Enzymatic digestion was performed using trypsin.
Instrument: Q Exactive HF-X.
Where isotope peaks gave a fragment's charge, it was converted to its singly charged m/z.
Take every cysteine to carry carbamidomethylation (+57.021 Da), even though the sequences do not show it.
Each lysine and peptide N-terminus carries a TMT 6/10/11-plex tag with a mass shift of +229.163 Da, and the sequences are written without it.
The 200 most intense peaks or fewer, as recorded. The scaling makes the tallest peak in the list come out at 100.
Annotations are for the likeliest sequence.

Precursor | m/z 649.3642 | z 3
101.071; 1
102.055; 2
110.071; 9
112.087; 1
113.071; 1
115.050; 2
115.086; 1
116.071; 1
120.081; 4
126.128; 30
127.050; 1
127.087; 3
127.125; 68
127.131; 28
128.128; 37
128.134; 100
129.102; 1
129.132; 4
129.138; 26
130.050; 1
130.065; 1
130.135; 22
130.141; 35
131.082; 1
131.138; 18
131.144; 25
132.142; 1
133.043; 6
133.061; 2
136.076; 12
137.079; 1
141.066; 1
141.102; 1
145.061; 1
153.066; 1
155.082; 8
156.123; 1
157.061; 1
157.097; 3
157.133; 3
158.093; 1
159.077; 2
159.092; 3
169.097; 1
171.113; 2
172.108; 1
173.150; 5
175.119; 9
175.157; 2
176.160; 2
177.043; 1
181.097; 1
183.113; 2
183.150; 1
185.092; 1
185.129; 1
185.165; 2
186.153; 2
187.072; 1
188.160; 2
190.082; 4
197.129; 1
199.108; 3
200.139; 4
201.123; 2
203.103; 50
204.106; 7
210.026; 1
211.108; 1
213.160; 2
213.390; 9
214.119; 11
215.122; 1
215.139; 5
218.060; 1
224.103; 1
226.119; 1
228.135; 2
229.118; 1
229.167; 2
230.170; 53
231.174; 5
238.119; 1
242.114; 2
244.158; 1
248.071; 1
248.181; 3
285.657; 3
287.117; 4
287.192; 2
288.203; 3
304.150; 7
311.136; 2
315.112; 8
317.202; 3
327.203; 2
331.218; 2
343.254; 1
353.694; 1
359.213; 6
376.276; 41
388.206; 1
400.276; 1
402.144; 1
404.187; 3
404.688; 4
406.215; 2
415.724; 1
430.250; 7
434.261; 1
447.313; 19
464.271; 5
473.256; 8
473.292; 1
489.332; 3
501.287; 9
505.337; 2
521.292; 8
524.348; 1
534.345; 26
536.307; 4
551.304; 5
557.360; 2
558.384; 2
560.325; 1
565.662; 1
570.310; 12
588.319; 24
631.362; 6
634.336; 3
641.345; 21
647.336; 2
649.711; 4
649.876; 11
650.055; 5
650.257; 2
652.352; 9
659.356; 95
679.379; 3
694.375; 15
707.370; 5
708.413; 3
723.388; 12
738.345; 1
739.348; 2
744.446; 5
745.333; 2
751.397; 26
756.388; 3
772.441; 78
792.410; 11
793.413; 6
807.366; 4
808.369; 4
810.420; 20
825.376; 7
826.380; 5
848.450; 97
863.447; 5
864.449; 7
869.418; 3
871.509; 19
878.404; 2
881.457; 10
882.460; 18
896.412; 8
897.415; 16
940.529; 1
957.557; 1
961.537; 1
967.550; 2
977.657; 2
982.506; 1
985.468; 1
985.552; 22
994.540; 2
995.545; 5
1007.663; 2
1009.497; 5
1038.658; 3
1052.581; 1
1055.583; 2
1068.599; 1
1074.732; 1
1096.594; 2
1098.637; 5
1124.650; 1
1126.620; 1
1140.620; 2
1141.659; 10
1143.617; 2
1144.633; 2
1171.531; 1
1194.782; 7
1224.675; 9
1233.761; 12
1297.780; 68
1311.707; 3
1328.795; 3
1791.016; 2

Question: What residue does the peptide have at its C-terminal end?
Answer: The residue is lysine (K).

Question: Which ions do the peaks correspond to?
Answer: immonium E = 102.055 | reporter ion = 126.128 | int(PG-CO) = 127.087 | reporter ion = 127.125 | reporter ion = 127.131 | reporter ion = 128.128 | reporter ion = 128.134 | reporter ion = 129.132 | reporter ion = 129.138 | reporter ion = 130.135 | reporter ion = 130.141 | int(AS-CO) = 131.082 | reporter ion = 131.138 | reporter ion = 131.144 | reporter ion 13C = 132.142 | immonium C(cam) = 133.043 | int(AS-H2O) = 141.066 | int(PG) = 155.082 | int(AI-CO) = 157.133 | int(AS) = 159.077 | int(AI) = 185.129 | int(IV-CO) = 185.165 | int(NL-CO) = 200.139 | int(IV) = 213.160 | int(VN) = 214.119 | int(VN) 13C = 215.122 | int(GC) = 218.060 | int(NL) = 228.135 | tag ion = 230.170 | tag ion 13C = 231.174 | int(CS) = 248.071 | int(PGC) = 315.112 | int(IVN) = 327.203 | a1 = 331.218 | b1 = 359.213 | y1 = 376.276 | int(PGCS) = 402.144 | y6-H2O++ = 415.724 | b2 = 430.250 | y2 = 447.313 | a3 = 473.292 | b3 = 501.287 | y3 = 534.345 | a4 = 560.325 | b4-H2O = 570.310 | b4 = 588.319 | a5 = 631.362 | b5-H2O = 641.345 | b5 = 659.356 | y4 = 694.375 | a6 = 744.446 | y5 = 751.397 | b6 = 772.441 | y6 = 848.450 | b7 = 871.509 | a8 = 957.557 | y7 = 961.537 | b8-H2O = 967.550 | b8 = 985.552 | b9 = 1098.637

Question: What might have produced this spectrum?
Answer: EAASAIVNLPGCSAK (confidence 0.99)

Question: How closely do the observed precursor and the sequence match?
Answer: Calc. m/z 649.3642, error 0.0 ppm.